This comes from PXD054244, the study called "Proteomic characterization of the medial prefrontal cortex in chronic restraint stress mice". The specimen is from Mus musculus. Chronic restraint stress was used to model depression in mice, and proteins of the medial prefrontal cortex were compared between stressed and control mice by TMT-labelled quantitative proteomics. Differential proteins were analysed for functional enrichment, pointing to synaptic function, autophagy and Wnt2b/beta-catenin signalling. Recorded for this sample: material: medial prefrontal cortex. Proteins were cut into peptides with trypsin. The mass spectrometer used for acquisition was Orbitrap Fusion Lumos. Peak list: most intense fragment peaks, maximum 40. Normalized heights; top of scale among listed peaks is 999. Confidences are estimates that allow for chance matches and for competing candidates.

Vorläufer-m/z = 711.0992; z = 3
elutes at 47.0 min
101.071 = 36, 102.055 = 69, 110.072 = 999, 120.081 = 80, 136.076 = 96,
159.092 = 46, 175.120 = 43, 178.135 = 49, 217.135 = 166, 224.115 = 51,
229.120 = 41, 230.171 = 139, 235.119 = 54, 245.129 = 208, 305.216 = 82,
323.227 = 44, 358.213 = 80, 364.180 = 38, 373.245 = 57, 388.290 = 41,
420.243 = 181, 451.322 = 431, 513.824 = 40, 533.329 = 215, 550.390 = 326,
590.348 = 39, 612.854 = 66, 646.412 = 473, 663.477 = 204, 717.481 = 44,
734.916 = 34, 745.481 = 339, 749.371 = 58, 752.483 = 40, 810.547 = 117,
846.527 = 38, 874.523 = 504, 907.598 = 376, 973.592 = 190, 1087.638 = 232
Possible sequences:
1) (tmtpro)-DILVEVNHPFIVK(tmtpro) - 0.99
Modifications: a TMTpro tag on the N-terminus and a TMTpro tag on K13 | Calculated monoisotopic mass: 2130.2698 Da | Mass error: +2.8 ppm | Share of listed intensity explained: 86% | Bonds covered: 12 of 12 | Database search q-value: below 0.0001
Peak labels: 102.055 is imm(E); 110.072 is imm(H); 120.081 is imm(F); 217.135 is PF-CO internal; 229.120 is VE internal; 235.119 is HP internal; 245.129 is PF internal; 305.216 is intact tag; 358.213 is PFI internal; 420.243 is b1; 451.322 is y1; 533.329 is b2; 550.390 is y2; 612.854 is b8++; 646.412 is b3; 663.477 is y3; 734.916 is b10++; 745.481 is b4; 810.547 is y4; 846.527 is a5; 874.523 is b5; 907.598 is y5; 973.592 is b6; 1087.638 is b7